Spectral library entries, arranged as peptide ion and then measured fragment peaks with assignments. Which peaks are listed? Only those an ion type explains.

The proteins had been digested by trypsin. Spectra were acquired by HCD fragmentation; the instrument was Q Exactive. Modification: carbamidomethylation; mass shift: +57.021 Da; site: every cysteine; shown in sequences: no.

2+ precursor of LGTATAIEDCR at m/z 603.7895
86.097, 1000 = L/I immonium
88.040, 406 = D immonium
254.149, 390 = b3-H2O
272.159, 481 = b3
325.186, 655 = b4-H2O
335.149, 671 = y2
343.197, 496 = b4
579.218, 709 = y4
594.785, 614 = precursor-H2O++
692.302, 820 = y5
763.339, 858 = y6
864.387, 990 = y7
Confidence in the match: probable, 90%

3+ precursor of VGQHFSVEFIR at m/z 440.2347
102.055, 199 = E immonium
110.072, 657 = H immonium
120.081, 767 = F immonium
129.102, 225 = a2
157.097, 118 = b2
158.092, 107 = y1-NH3
175.119, 764 = y1
285.132, 206 = internal-HF
288.202, 325 = y2
323.146, 432 = internal-GQH
435.271, 849 = y3
470.216, 159 = internal-GQHF
508.767, 116 = y8-H2O++
517.774, 839 = y8++
546.306, 175 = y4-H2O
564.313, 1000 = y4
572.795, 129 = b10++
601.802, 126 = y10-NH3++
610.314, 627 = y10++
638.303, 208 = b6-H2O
656.315, 268 = b6
663.381, 357 = y5
750.412, 776 = y6
897.483, 707 = y7
1034.547, 153 = y8
Confidence in the match: secure, 99%

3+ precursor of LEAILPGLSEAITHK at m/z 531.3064
129.102, 109 = y1-H2O
147.113, 113 = y1
155.081, 128 = internal-PG
157.133, 234 = internal-AI-CO
173.128, 91 = internal-LS-CO
185.128, 388 = internal-AI
201.087, 111 = internal-EA
201.123, 97 = internal-LS
215.139, 776 = a2
243.133, 578 = b2
268.165, 125 = internal-LPG
284.171, 67 = y2
298.211, 91 = internal-AIL
314.171, 381 = b3
385.217, 113 = y3
393.209, 62 = y7++
399.262, 61 = a4
427.254, 149 = b4
517.784, 105 = y10-H2O++
526.790, 1000 = y10++
569.339, 154 = y5
583.332, 280 = y11++
698.383, 109 = y6
785.413, 260 = y7
955.517, 152 = y9
1052.571, 630 = y10
Confidence in the match: secure, 99%